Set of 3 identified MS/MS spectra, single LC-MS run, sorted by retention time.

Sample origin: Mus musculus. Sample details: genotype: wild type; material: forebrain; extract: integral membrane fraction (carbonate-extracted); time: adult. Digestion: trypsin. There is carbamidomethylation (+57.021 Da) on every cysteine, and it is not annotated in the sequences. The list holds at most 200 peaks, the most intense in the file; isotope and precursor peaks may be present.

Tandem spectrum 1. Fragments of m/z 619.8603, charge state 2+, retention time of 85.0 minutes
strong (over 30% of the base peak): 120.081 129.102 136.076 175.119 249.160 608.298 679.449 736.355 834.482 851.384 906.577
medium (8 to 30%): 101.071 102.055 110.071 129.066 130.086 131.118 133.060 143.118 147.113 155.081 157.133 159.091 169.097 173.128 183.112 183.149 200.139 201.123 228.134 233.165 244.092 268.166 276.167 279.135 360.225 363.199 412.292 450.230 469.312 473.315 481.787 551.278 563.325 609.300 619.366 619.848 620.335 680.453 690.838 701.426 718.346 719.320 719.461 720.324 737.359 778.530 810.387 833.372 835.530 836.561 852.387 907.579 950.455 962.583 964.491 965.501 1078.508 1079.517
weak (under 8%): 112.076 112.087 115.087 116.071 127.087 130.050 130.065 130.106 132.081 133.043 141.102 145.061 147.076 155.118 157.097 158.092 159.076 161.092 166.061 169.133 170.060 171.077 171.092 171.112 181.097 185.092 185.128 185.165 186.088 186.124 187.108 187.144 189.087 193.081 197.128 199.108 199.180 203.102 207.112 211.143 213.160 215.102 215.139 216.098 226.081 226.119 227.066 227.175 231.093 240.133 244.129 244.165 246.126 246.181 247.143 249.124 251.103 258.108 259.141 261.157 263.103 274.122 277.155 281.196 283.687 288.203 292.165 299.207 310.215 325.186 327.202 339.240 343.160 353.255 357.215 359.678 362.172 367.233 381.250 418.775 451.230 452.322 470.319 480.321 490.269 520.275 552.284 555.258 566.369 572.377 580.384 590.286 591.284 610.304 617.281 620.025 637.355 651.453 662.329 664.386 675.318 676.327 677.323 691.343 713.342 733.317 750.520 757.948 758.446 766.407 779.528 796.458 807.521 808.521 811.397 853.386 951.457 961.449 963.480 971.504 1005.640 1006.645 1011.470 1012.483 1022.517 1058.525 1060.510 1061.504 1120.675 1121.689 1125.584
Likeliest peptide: LYKDFVLNVK - 99%
Assignments:
* 120.08 = immonium F
* 129.10 = y1-H2O
* 130.09 = y1-NH3
* 136.08 = immonium Y
* 147.11 = y1
* 246.18 = y2
* 249.16 = a2
* 259.14 = b2-H2O
* 277.16 = b2
* 360.23 = y3
* 473.32 = y4
* 481.79 = y8²⁺
* 520.28 = b4
* 563.33 = y9²⁺
* 572.38 = y5
* 766.41 = b6
* 834.48 = y7
* 962.58 = y8

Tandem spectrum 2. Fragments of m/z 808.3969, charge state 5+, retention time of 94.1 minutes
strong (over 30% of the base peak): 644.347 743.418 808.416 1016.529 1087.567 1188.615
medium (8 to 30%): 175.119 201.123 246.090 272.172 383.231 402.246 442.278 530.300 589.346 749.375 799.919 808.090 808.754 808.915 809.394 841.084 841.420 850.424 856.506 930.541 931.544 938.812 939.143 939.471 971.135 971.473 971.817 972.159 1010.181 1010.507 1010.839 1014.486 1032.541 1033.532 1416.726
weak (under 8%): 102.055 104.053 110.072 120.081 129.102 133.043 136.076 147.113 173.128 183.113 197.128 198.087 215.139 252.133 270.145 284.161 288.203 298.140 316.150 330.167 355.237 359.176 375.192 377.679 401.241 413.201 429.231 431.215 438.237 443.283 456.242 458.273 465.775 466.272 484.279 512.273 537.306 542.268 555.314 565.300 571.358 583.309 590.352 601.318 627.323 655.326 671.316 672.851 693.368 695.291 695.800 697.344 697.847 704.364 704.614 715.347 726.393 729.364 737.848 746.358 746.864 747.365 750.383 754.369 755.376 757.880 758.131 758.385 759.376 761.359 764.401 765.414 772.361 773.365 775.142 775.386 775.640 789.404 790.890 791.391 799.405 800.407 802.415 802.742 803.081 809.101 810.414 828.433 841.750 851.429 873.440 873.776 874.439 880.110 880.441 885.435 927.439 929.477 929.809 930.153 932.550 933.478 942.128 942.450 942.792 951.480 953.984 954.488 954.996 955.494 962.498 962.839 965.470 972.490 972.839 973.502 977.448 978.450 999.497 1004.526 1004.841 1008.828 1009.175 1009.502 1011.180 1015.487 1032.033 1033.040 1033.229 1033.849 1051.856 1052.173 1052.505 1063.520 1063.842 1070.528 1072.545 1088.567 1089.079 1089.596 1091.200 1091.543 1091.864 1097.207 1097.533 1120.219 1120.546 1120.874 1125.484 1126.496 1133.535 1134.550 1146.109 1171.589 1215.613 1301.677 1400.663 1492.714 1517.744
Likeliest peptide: RQEGAETLELSADGRPVTTHTRDPPVVDCTCFGLPR - 90%
Assignments:
* 102.06 = immonium E
* 110.07 = immonium H
* 120.08 = immonium F
* 133.04 = immonium C(cam)
* 175.12 = y1
* 272.17 = y2
* 330.17 = internal ELS
* 375.19 = y6²⁺
* 377.68 = b7-H2O²⁺
* 442.28 = y4
* 443.28 = y4 iso1
* 542.27 = b5
* 589.35 = y5
* 590.35 = y5 iso1
* 671.32 = b6
* 749.38 = y6
* 750.38 = y6 iso1
* 759.38 = y13²⁺
* 772.36 = b7
* 773.37 = b7 iso1
* 841.08 = b23³⁺
* 841.42 = b23³⁺ iso1
* 841.75 = b23³⁺ iso2
* 850.42 = y7
* 851.43 = y7 iso1
* 873.44 = b24³⁺
* 873.78 = b24³⁺ iso1
* 880.11 = y23³⁺
* 880.44 = y23³⁺ iso1
* 885.44 = b8
* 938.81 = b26³⁺
* 939.14 = b26³⁺ iso1
* 939.47 = b26³⁺ iso2
* 942.13 = y25³⁺
* 971.14 = y26³⁺
* 971.47 = y26³⁺ iso1
* 1008.83 = y27³⁺
* 1010.18 = b28³⁺
* 1010.51 = b28³⁺ iso1
* 1010.84 = b28³⁺ iso2
* 1011.18 = b28³⁺ iso3
* 1014.49 = b9
* 1015.49 = b9 iso1
* 1051.86 = y28³⁺
* 1063.52 = b29³⁺
* 1097.21 = b30³⁺
* 1097.53 = b30³⁺ iso1
* 1125.48 = y9
* 1126.50 = y9 iso1
* 1400.66 = b13
* 1517.74 = y13
Another precursor seems to contribute: MNLGVGAYRDDNGKPYVLPSVR [z=3] - b2 246.09, b3 359.18, y4 458.27, y5 571.36, y8 930.54

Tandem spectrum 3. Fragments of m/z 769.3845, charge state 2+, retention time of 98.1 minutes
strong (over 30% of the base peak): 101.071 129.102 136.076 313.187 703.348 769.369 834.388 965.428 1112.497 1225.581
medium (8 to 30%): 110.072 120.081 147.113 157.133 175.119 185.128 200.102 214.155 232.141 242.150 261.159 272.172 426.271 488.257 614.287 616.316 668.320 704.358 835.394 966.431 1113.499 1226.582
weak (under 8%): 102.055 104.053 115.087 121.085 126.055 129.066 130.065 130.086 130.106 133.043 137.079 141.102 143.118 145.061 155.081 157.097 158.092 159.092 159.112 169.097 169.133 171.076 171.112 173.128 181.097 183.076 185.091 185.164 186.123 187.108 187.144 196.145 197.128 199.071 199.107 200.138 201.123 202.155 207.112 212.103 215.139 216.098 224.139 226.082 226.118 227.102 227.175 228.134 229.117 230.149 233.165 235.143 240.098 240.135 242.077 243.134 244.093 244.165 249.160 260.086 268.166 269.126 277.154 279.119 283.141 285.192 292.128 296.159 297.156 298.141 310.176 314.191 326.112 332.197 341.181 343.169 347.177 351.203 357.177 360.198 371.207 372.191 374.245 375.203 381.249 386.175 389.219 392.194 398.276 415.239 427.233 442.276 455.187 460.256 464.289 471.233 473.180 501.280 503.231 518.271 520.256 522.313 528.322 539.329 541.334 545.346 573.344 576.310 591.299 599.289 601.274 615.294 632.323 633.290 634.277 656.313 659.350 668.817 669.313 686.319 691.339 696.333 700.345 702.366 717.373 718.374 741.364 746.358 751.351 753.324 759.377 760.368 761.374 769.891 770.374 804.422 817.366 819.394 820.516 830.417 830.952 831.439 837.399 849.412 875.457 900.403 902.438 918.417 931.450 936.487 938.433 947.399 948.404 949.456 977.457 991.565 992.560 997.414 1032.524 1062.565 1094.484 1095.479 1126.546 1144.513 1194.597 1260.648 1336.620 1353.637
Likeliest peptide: LAQLFMMSQQQGR - 99%
Assignments:
* 101.07 = immonium Q
* 104.05 = immonium M
* 120.08 = immonium F
* 121.09 = immonium F iso1
* 157.13 = a2
* 158.09 = y1-NH3
* 175.12 = y1
* 185.13 = b2
* 200.10 = internal AQ
* 214.16 = internal QL-CO
* 216.10 = internal SQ
* 232.14 = y2
* 233.17 = internal LF-CO
* 242.15 = internal QL
* 261.16 = internal LF
* 285.19 = a3
* 296.16 = b3-NH3
* 313.19 = b3
* 314.19 = b3 iso1
* 343.17 = y3-NH3
* 360.20 = y3
* 389.22 = internal QLF
* 398.28 = a4
* 426.27 = b4
* 460.26 = internal AQLF
* 471.23 = y4-NH3
* 488.26 = y4
* 520.26 = internal QLFM
* 545.35 = a5
* 573.34 = b5
* 599.29 = y5-NH3
* 616.32 = y5
* 668.32 = y11-H2O²⁺
* 668.82 = y11-H2O²⁺ iso1
* 669.31 = y11-H2O²⁺ iso2
* 686.32 = y6-NH3
* 703.35 = y6
* 704.36 = y6 iso1
* 817.37 = y7-NH3
* 834.39 = y7
* 835.39 = y7 iso1
* 948.40 = y8-NH3
* 965.43 = y8
* 966.43 = y8 iso1
* 1094.48 = y9-H2O
* 1095.48 = y9-NH3
* 1112.50 = y9
* 1113.50 = y9 iso1
* 1225.58 = y10
* 1226.58 = y10 iso1
* 1336.62 = y11-NH3
* 1353.64 = y11